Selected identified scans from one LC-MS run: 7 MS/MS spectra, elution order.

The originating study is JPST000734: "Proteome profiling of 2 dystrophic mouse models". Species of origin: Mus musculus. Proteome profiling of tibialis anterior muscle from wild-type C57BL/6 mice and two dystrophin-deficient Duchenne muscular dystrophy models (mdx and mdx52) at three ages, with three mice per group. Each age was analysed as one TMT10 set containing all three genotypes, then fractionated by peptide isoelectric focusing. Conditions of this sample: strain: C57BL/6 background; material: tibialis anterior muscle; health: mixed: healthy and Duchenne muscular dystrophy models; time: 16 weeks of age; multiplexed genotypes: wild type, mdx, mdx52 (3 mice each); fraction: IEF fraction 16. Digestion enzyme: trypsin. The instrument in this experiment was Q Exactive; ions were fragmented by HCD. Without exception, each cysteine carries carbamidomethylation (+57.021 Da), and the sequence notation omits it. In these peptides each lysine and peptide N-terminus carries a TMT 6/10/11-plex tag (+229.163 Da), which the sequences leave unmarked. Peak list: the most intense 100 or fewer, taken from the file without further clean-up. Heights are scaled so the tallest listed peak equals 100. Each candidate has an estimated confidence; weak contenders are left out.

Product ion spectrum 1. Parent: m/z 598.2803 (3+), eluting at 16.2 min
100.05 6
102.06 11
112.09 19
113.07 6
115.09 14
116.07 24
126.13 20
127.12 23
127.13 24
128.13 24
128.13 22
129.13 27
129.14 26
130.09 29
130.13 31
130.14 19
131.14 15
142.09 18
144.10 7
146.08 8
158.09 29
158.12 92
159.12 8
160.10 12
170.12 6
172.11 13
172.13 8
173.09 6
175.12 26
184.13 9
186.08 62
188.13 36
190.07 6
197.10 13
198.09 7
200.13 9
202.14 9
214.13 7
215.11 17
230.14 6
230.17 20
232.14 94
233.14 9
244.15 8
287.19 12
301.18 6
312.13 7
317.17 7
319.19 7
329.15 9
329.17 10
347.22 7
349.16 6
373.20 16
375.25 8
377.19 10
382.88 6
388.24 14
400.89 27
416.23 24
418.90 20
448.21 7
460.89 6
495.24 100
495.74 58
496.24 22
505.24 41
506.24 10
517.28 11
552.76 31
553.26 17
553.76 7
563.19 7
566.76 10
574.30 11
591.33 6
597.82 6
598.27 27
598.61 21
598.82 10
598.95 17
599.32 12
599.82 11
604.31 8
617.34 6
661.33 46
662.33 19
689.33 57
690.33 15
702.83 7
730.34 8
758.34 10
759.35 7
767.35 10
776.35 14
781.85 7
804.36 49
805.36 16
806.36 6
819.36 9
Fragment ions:
ion	m/z
y1	175.12
y2	232.14
y4	448.21
y5	505.24
y6	604.31
y7	661.33
y8	776.35
y10++	495.24
y11++	552.76
b1	287.19
b2	416.23
b3	517.28
b4	574.30
b5	689.33
b6	804.36
b9++	566.76
y1-NH3	158.09
y2-H2O	214.13
y2-NH3	215.11
y8-H2O	758.34
a2	388.24
imm. E	102.06
imm. R-NH3	112.09
intact tag	230.17
reporter	126.13
reporter	127.12
reporter	127.13
reporter	128.13
reporter	128.13
reporter	129.13
reporter	129.14
reporter	130.13
reporter	130.14
reporter	131.14
y2 isotope	233.14
y10++ isotope	495.74
y10++ 2nd isotope	496.24
y5 isotope	506.24
y11++ isotope	553.26
y11++ 2nd isotope	553.76
y7 isotope	662.33
b5 isotope	690.33
y8-H2O isotope	759.35
b6 isotope	805.36
b6 2nd isotope	806.36
Top hit: GETGDDGRDGVGSEGR (confidence 99%)
Mass error: +0.2 ppm
From protein: Collagen alpha-3(VI) chain (Col6a3, E9PWQ3)
Position in protein: 2288-2303
Order taken from the database: G7-R8, S13-E14

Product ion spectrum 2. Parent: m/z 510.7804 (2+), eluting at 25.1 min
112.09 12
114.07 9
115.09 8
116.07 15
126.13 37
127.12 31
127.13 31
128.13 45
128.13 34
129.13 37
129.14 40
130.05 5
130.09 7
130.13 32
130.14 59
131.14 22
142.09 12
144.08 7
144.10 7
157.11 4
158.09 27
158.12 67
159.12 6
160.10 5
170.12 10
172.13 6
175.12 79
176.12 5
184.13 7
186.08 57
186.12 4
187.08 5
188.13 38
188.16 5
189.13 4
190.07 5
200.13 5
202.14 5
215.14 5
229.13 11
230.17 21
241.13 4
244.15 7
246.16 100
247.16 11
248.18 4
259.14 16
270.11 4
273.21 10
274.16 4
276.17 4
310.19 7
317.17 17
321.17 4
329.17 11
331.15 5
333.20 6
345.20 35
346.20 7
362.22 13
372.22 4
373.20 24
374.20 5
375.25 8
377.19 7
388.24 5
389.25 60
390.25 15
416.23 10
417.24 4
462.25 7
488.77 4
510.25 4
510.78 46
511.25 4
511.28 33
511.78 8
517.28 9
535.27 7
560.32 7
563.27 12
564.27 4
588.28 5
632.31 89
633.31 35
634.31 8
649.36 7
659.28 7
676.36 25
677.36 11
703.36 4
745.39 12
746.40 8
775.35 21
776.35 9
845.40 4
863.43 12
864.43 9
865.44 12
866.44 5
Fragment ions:
ion	m/z
y1	175.12
y2	276.17
y3	389.25
y6	676.36
b1	345.20
b2	416.23
b3	517.28
b4	632.31
b5	745.39
y1-H2O	157.11
y1-NH3	158.09
y2-NH3	259.14
y3-NH3	372.22
a2	388.24
parent++	510.78
imm. R-NH3	112.09
intact tag	230.17
reporter	126.13
reporter	127.12
reporter	127.13
reporter	128.13
reporter	128.13
reporter	129.13
reporter	129.14
reporter	130.13
reporter	130.14
reporter	131.14
y1 isotope	176.12
b1 isotope	346.20
y3 isotope	390.25
b2 isotope	417.24
parent++ isotope	511.28
parent++ 2nd isotope	511.78
b4 isotope	633.31
b4 2nd isotope	634.31
y6 isotope	677.36
b5 isotope	746.40
Top hit: DATDLTR (confidence 99%)
Mass error: +1.2 ppm
From protein: Titin (Ttn, A2ASS6)
Position in protein: 20029-20035
Order taken from the database: none

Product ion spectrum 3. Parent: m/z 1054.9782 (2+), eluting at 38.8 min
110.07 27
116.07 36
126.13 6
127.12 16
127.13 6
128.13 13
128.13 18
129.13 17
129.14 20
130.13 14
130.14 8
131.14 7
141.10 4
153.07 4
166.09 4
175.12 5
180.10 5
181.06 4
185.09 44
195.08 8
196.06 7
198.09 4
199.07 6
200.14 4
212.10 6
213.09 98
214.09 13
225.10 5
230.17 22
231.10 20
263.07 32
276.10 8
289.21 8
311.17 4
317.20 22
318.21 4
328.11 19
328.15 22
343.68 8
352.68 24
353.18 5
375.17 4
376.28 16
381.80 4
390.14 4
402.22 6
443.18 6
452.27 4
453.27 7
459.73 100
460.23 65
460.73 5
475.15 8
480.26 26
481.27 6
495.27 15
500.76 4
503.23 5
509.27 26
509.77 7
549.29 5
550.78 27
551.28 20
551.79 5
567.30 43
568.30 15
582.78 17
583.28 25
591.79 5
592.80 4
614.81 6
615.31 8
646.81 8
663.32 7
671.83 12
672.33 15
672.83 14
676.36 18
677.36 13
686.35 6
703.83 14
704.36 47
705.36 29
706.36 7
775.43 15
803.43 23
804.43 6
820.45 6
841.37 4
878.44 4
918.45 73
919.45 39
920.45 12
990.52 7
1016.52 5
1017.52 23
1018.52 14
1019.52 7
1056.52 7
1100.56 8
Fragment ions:
ion	m/z
y1	116.07
y2	231.10
y3	328.15
y4	443.18
b1	317.20
b2	480.26
b3	567.30
b4	704.36
b5	803.43
b6	918.45
b7	1017.52
b8++	582.78
b9++	646.81
b10++	703.83
y2-H2O	213.09
b3-H2O	549.29
b4-H2O	686.35
b8-CH4SO	1100.56
a1	289.21
a2	452.27
a4	676.36
a5	775.43
internal SH	225.10
internal M[Oxidation]D	263.07
internal M[Oxidation]Q	276.10
internal DPD	328.11
internal VM[Oxidation]Q	375.17
internal M[Oxidation]QN	390.14
internal M[Oxidation]DPD	475.15
internal M[Oxidation]QNI	503.23
imm. H	110.07
intact tag	230.17
reporter	126.13
reporter	127.12
reporter	127.13
reporter	128.13
reporter	128.13
reporter	129.13
reporter	129.14
reporter	130.13
reporter	130.14
reporter	131.14
y2-H2O isotope	214.09
b1 isotope	318.21
b2 isotope	481.27
b3 isotope	568.30
a4 isotope	677.36
b4 isotope	705.36
b4 2nd isotope	706.36
b5 isotope	804.43
b6 isotope	919.45
b6 2nd isotope	920.45
b7 isotope	1018.52
b7 2nd isotope	1019.52
Top hit: SYSHVDVM[Oxidation]QNIM[Oxidation]DPDP (confidence 99%)
Mass error: +1.2 ppm
From protein: Malonyl-CoA-acyl carrier protein transacylase, mitochondrial (Mcat, Q8R3F5)
Position in protein: 366-381
Order taken from the database: I11-M12

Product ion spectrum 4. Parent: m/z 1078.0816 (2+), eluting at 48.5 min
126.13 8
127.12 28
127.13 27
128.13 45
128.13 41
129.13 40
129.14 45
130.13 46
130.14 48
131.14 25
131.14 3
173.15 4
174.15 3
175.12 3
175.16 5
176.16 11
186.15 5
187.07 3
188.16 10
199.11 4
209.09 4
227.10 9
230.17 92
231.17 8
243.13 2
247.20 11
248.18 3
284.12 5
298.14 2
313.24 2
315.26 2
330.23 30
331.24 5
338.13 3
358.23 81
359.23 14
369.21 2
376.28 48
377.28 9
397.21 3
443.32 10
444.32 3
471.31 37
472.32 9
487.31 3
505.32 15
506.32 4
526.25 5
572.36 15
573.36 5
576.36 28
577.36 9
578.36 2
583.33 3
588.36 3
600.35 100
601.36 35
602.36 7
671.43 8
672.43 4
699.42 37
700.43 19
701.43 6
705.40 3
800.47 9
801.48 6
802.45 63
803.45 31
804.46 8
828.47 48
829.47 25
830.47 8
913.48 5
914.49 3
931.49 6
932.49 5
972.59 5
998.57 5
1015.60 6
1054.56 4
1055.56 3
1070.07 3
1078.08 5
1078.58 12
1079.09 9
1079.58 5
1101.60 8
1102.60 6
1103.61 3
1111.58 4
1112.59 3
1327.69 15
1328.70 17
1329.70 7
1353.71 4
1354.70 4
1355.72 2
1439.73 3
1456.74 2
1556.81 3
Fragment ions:
ion	m/z
y1	376.28
y2	505.32
y3	576.36
y4	705.40
y5	802.45
y6	931.49
y8	1101.60
y10	1327.69
y11	1456.74
b1	358.23
b2	471.31
b3	600.35
b4	699.42
b5	828.47
b7	1054.56
b8	1111.58
b10	1353.71
y2-H2O	487.31
y6-H2O	913.48
b3-NH3	583.33
a1	330.23
a2	443.32
a3	572.36
a4	671.43
a5	800.47
parent++	1078.08
internal EG	187.07
internal EP-CO	199.11
internal EP-H2O	209.09
internal EP	227.10
internal LE	243.13
internal PEG	284.12
internal PEA	298.14
internal PEGL	397.21
internal PEGLE	526.25
intact tag	230.17
reporter	126.13
reporter	127.12
reporter	127.13
reporter	128.13
reporter	128.13
reporter	129.13
reporter	129.14
reporter	130.13
reporter	130.14
reporter	131.14
reporter	131.14
intact tag isotope	231.17
a1 isotope	331.24
b1 isotope	359.23
y1 isotope	377.28
a2 isotope	444.32
b2 isotope	472.32
y2 isotope	506.32
a3 isotope	573.36
y3 isotope	577.36
y3 2nd isotope	578.36
b3 isotope	601.36
b3 2nd isotope	602.36
a4 isotope	672.43
b4 isotope	700.43
b4 2nd isotope	701.43
a5 isotope	801.48
y5 isotope	803.45
y5 2nd isotope	804.46
b5 isotope	829.47
b5 2nd isotope	830.47
y6-H2O isotope	914.49
y6 isotope	932.49
b7 isotope	1055.56
parent++ isotope	1078.58
parent++ 2nd isotope	1079.09
parent++ 3rd isotope	1079.58
y8 isotope	1102.60
y8 2nd isotope	1103.61
b8 isotope	1112.59
y10 isotope	1328.70
y10 2nd isotope	1329.70
b10 isotope	1354.70
b10 2nd isotope	1355.72
Top hit: QLEVEPEGLEPEAEK (confidence 99%)
Mass error: +1.1 ppm
From protein: Lon protease homolog, mitochondrial (Lonp1, Q8CGK3)
Position in protein: 207-221
Order taken from the database: P6-E7

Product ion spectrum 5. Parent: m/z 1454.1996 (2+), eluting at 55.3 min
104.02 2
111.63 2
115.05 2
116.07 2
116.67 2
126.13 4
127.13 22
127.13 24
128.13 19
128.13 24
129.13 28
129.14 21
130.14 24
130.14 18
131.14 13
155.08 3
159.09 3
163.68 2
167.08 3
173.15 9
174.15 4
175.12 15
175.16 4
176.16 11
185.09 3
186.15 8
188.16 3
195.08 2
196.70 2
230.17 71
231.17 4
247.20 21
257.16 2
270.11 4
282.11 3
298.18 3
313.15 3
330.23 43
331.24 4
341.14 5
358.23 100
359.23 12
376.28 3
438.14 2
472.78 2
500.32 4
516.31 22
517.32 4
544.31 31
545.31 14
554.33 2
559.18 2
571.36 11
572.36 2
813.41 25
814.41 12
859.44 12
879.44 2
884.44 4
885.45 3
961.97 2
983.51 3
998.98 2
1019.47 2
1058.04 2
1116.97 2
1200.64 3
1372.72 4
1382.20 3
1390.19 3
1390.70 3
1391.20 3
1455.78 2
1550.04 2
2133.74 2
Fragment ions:
ion	m/z
y1	175.12
y5	571.36
y7	859.44
y10	1200.64
y12	1372.72
b1	358.23
b2	544.31
b5	813.41
b6	884.44
b7	983.51
y2-NH3	257.16
y5-NH3	554.33
a1	330.23
a2	516.31
internal PG	155.08
internal PS-H2O	167.08
internal PS	185.09
internal PGD	270.11
internal PSI	298.18
internal PGDA	341.14
imm. W	159.09
intact tag	230.17
reporter	126.13
reporter	127.13
reporter	127.13
reporter	128.13
reporter	128.13
reporter	129.13
reporter	129.14
reporter	130.14
reporter	130.14
reporter	131.14
intact tag isotope	231.17
a1 isotope	331.24
b1 isotope	359.23
a2 isotope	517.32
b2 isotope	545.31
y5 isotope	572.36
b5 isotope	814.41
b6 isotope	885.45
Top hit: QWPGDAVEM[Oxidation]EM[Oxidation]ATVLEQCPSIVR (confidence 90%)
Mass error: +1.1 ppm
From protein: Tropomodulin-4 (Tmod4, Q9JLH8)
Position in protein: 292-314
Order taken from the database: P3-D5, E8-M11, A12-T13, V14-E16, Q17-C18, P19-V22

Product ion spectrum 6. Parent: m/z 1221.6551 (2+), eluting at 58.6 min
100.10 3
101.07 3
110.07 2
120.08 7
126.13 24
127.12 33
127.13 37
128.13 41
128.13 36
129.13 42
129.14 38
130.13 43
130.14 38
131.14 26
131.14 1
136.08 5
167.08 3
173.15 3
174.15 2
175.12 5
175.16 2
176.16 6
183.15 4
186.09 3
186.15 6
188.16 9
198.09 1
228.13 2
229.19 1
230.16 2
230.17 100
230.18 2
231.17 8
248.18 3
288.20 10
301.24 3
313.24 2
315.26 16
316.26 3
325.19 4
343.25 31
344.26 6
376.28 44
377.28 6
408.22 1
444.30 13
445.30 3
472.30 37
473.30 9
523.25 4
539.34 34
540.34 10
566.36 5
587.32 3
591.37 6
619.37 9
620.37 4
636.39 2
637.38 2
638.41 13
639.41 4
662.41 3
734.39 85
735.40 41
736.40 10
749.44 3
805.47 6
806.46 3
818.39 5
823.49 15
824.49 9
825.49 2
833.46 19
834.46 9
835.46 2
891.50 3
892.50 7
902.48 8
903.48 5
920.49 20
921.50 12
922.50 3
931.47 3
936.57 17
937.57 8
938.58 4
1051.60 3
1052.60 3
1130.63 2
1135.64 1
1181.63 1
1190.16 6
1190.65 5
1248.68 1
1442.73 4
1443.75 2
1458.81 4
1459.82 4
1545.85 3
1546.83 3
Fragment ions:
ion	m/z
y1	376.28
y2	539.34
y3	638.41
y5	823.49
y6	936.57
y7	1051.60
b1	343.25
b2	472.30
b3	619.37
b4	734.39
b5	833.46
b6	920.49
b8	1130.63
y4-NH3	749.44
y9-CH4SO	1248.68
y11-CH4SO	1458.81
y12-CH4SO	1545.85
b6-H2O	902.48
b11-CH4SO	1442.73
a1	315.26
a2	444.30
a3	591.37
a5	805.47
a6	892.50
internal GQ	186.09
internal LN	228.13
internal PLN	325.19
imm. Q	101.07
imm. F	120.08
imm. Y	136.08
intact tag	230.17
reporter	126.13
reporter	127.12
reporter	127.13
reporter	128.13
reporter	128.13
reporter	129.13
reporter	129.14
reporter	130.13
reporter	130.14
reporter	131.14
reporter	131.14
intact tag isotope	231.17
a1 isotope	316.26
b1 isotope	344.26
y1 isotope	377.28
a2 isotope	445.30
b2 isotope	473.30
y2 isotope	540.34
b3 isotope	620.37
y3 isotope	639.41
b4 isotope	735.40
b4 2nd isotope	736.40
a5 isotope	806.46
y5 isotope	824.49
y5 2nd isotope	825.49
b5 isotope	834.46
b5 2nd isotope	835.46
b6-H2O isotope	903.48
b6 isotope	921.50
b6 2nd isotope	922.50
y6 isotope	937.57
y6 2nd isotope	938.58
y7 isotope	1052.60
y11-CH4SO isotope	1459.82
Top hit: LEFDVSPLNM[Oxidation]DIGQVYK (confidence 99%)
Mass error: +1.6 ppm
From protein: L-aminoadipate-semialdehyde dehydrogenase-phosphopantetheinyl transferase (Aasdhppt, Q9CQF6)
Position in protein: 198-214
Order taken from the database: P7-L8, N9-M10, G13-Q14

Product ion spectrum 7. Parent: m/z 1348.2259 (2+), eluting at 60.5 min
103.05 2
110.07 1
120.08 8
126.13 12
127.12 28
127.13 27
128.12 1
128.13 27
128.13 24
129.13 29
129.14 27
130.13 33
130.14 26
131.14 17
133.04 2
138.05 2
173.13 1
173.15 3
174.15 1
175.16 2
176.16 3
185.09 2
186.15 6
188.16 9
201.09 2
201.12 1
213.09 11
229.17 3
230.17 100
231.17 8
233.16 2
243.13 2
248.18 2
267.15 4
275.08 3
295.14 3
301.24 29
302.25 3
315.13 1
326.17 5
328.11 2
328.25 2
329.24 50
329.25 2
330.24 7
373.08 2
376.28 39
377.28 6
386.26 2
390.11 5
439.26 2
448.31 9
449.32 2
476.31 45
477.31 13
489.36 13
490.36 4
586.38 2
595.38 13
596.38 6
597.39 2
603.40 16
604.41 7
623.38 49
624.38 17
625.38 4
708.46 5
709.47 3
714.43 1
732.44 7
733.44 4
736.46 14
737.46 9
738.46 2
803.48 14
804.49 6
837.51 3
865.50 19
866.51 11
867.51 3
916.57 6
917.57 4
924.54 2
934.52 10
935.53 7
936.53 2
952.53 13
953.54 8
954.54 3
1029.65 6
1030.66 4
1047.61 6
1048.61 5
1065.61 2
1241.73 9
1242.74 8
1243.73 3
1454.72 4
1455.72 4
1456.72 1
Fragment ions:
ion	m/z
y1	376.28
y2	489.36
y3	603.40
y4	732.44
y5	803.48
y6	916.57
y7	1029.65
y9	1241.73
b1	329.24
b2	476.31
b3	623.38
b4	736.46
b5	865.50
b6	952.53
b7	1065.61
b10	1454.72
y3-NH3	586.38
y4-H2O	714.43
b6-H2O	934.52
b7-H2O	1047.61
a1	301.24
a2	448.31
a3	595.38
a4	708.46
a5	837.51
a6	924.54
internal SI-CO	173.13
internal DP-CO	185.09
internal AE	201.09
internal SI	201.12
internal DP	213.09
internal IE	243.13
internal FF-CO	267.15
internal CN	275.08
internal FF	295.14
internal AEN	315.13
internal PDI	326.17
internal DPD	328.11
internal CND	390.11
internal PDII	439.26
imm. F	120.08
imm. C(cam)	133.04
intact tag	230.17
reporter	126.13
reporter	127.12
reporter	127.13
reporter	128.12
reporter	128.13
reporter	128.13
reporter	129.13
reporter	129.14
reporter	130.13
reporter	130.14
reporter	131.14
intact tag isotope	231.17
a1 isotope	302.25
b1 isotope	330.24
y1 isotope	377.28
a2 isotope	449.32
b2 isotope	477.31
y2 isotope	490.36
a3 isotope	596.38
a3 2nd isotope	597.39
y3 isotope	604.41
b3 isotope	624.38
b3 2nd isotope	625.38
a4 isotope	709.47
y4 isotope	733.44
b4 isotope	737.46
b4 2nd isotope	738.46
y5 isotope	804.49
b5 isotope	866.51
b5 2nd isotope	867.51
y6 isotope	917.57
b6-H2O isotope	935.53
b6-H2O 2nd isotope	936.53
b6 isotope	953.54
b6 2nd isotope	954.54
y7 isotope	1030.66
b7-H2O isotope	1048.61
y9 isotope	1242.74
y9 2nd isotope	1243.73
b10 isotope	1455.72
b10 2nd isotope	1456.72
Top hit: VFFIESICNDPDIIAENIK (confidence 99%)
Mass error: +1.0 ppm
From protein: 6-phosphofructo-2-kinase/fructose-2,6-bisphosphatase 1 (Pfkfb1, P70266)
Position in protein: 154-172
Order taken from the database: C8-D10, P11-D12